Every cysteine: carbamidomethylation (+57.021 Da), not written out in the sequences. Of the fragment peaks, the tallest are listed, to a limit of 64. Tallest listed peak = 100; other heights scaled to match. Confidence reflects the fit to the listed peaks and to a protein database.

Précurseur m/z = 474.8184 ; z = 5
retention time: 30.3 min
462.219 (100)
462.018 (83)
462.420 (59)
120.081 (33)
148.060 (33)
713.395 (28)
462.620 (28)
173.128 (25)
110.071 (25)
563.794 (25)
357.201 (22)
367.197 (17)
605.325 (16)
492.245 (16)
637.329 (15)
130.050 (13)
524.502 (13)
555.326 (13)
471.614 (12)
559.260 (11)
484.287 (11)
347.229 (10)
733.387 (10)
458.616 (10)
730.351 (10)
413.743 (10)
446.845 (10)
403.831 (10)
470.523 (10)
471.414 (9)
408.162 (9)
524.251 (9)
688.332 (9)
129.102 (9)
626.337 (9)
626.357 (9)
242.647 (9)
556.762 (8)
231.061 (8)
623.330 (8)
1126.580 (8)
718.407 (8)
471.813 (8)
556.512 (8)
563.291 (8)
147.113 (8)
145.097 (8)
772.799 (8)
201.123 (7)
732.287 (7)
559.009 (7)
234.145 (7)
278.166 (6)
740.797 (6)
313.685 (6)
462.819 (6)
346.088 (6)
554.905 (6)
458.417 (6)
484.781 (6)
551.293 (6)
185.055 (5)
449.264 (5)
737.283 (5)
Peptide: M(ox)EESRDDQHEEAALSAAHLSK 99%
Monoisotopic mass: 2369.0554 Da
Bonds covered: 10 of 20
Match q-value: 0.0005
Taxon: Caenorhabditis elegans
Measured neutral mass: 2369.056 Da
Assignments: y1 +K (147.113) | y2 +S (234.145) | y3 +L (347.229) | y4 +H (484.287) | y4^2 (242.647) | y5 +A (555.326) | y5^2 (278.166) | y6 +A (626.357) | y6^2 (313.685) | y7 +S (713.395) | y7^2 (357.201) | y8^2 +L (413.743) | y9^2 +A (449.264) | y10^2 +A (484.781) | b12^2 (737.283) | b13^2 +A (772.799) | y1-H2O (129.102) | parent-CH4SO^5 (462.018) | parent-NH3^5 (471.414) | imm H (110.071) | parent-CH4SO^5 13C (462.219) | parent-CH4SO^5 13C2 (462.420) | parent-CH4SO^5 13C3 (462.620) | parent-NH3^5 13C (471.614) | parent-NH3^5 13C2 (471.813)

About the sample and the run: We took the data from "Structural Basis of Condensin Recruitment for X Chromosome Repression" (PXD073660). organism=Caenorhabditis elegans. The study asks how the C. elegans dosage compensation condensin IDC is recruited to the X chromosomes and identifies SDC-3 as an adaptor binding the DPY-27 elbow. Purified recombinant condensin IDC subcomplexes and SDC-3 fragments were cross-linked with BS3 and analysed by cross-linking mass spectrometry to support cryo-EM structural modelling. Experimental condition: treatment: BS3 cross-linking; dose: 0.5 mM BS3; extract: in-gel trypsin digest of cross-linked bands. The peptides come from proteins digested with trypsin. These spectra were measured on Orbitrap Ascend.